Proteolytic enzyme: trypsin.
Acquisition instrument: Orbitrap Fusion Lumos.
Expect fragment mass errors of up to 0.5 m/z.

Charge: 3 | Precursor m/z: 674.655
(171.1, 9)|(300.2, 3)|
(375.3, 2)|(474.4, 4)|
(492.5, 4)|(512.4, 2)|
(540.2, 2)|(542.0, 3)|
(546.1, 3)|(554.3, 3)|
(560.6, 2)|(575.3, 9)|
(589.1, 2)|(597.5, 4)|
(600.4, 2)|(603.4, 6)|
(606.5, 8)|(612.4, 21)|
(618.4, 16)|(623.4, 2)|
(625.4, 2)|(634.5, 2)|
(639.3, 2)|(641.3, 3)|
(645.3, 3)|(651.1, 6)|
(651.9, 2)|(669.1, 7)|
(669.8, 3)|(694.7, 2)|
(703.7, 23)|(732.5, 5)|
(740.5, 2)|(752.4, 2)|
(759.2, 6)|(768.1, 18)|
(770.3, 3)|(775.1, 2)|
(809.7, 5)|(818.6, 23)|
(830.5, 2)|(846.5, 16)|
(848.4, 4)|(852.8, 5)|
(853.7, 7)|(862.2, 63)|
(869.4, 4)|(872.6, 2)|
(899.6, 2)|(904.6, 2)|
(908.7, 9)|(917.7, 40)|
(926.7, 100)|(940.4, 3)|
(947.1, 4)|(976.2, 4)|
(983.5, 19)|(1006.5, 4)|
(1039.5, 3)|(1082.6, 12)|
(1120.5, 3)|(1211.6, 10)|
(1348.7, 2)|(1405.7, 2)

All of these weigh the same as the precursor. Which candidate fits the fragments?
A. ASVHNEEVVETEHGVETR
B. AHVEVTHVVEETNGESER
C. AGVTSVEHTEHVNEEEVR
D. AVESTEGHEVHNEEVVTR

D, i.e. AVESTEGHEVHNEEVVTR.

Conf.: very strong
Ion assignments: 926.7: y(16)^2, 862.2: y(15)^2, 917.7: y(16)-H2O^2, 818.6: y(14)^2, 703.7: y(12)^2, 612.4: y(16)-H2O^3 or y(16)-NH3^3, 983.5: y(8), 768.1: y(13)^2, 618.4: y(16)^3, 846.5: y(7), 1082.6: y(9), 1211.6: y(10), 575.3: y(15)^3, 171.1: b(2), 606.5: y(10)^2, 603.4: y(5), 732.5: y(6), 976.2: y(17)^2, 474.4: y(4), 300.2: b(3), 542.0: y(9)^2, 1039.5: b(10), 940.4: b(9), 775.1: b(14)^2, 375.3: y(3), 1348.7: y(11), 1405.7: y(12)